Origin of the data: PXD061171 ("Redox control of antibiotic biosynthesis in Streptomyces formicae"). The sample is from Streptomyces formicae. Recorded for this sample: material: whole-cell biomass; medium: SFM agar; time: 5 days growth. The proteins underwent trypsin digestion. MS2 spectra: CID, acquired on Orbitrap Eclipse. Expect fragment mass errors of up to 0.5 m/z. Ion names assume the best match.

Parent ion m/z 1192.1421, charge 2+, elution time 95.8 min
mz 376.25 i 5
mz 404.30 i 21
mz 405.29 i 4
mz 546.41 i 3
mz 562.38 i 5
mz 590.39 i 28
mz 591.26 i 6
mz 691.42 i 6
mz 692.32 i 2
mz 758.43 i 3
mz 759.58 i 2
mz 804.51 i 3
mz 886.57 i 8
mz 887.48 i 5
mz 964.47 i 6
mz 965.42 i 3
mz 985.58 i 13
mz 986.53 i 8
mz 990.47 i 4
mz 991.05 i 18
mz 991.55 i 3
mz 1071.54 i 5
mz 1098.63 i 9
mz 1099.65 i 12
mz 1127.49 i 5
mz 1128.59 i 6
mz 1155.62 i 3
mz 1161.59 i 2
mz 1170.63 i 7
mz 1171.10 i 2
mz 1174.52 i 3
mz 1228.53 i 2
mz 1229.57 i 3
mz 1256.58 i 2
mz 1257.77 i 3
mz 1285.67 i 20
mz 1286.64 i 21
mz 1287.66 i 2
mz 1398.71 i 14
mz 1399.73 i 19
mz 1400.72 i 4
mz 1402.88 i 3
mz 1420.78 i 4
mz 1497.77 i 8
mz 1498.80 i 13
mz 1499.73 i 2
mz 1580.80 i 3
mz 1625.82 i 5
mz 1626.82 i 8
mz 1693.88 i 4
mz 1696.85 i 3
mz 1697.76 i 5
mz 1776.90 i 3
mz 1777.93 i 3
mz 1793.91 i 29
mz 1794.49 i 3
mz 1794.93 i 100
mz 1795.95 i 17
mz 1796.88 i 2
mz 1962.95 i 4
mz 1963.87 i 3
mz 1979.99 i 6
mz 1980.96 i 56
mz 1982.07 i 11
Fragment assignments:
376.25,a1
404.30,b1
405.29,b1 iso1
562.38,a2
590.39,b2
591.26,b2 iso1
691.42,y7
692.32,y7 iso1
758.43,b4
804.51,y8
886.57,b5
887.48,b5 iso1
964.47,y9
965.42,y9 iso1
985.58,b6
986.53,b6 iso1
990.47,y18++
1098.63,b7
1127.49,y10
1155.62,b8
1228.53,y11
1256.58,b9
1285.67,y12
1398.71,y13
1402.88,b10-NH3
1497.77,y14
1625.82,y15
1696.85,y16
1776.90,y17-NH3
1777.93,y17-NH3 iso1
1793.91,y17
1962.95,y18-NH3
1963.87,y18-NH3 iso1
1979.99,y18
Best match: (tmtpro)-VWPAQVLGTYC(cam)LGGTLTSR
Reliability: 0.99
Mods: a TMTpro tag on the N-terminus and carbamidomethylation on C11
Monoisotopic mass: 2382.2690 Da
Error: +0.3 ppm
Explained intensity: 43%
Cleavages seen: 12 of 18
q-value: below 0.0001
Neutral mass: 2382.270 Da
Residues whose order the peaks leave open: G13-R19